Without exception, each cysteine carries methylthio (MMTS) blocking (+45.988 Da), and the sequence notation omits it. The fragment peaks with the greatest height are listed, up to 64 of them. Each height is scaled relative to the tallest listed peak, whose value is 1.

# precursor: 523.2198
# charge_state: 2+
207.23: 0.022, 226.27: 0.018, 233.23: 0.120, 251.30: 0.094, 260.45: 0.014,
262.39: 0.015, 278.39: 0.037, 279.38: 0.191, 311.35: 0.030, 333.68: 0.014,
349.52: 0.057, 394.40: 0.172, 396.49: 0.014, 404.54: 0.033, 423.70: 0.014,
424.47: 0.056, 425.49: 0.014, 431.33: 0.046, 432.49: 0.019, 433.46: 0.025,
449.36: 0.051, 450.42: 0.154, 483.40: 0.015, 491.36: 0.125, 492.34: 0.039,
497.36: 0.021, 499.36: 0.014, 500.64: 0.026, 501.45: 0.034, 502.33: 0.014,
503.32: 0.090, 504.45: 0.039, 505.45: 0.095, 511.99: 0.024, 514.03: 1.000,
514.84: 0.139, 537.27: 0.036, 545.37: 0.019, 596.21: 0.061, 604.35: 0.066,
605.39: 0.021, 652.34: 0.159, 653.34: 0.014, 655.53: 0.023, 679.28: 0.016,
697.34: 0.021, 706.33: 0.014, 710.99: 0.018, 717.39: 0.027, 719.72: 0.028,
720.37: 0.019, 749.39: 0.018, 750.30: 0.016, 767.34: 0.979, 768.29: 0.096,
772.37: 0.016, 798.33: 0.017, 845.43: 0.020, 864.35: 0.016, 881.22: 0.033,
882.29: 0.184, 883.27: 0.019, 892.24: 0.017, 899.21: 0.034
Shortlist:
1. YDDMATAMK	confident, 99%
Chemical formula: C43H68N10O16S2 | Monoisotopic mass: 1044.4256 Da | Intensity explained: 66% | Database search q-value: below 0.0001 | Measured neutral mass: 1044.425 Da
Assigned peaks: precursor-H2O++ at 514.03 | y7 at 767.34 | b2 at 279.38 | y8 at 882.29 | b3 at 394.40 | y6 at 652.34 | y4 at 450.42 | a2 at 251.30 | y5-H2O at 503.32 | b5 at 596.21 | y5-H2O M+1 at 504.45 | b8 at 899.21 | b8-H2O at 881.22 | b6 at 697.34 | y8 M+1 at 883.27 | y6 M+1 at 653.34

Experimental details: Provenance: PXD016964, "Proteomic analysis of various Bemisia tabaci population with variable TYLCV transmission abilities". Sample source (organism): Bemisia tabaci. Recorded for this sample: material: whole adult insects; medium: cotton seedlings. Proteins were digested with trypsin. Analysis was carried out on LTQ Orbitrap Velos. The fragment scans are low resolution (about ±0.5 m/z).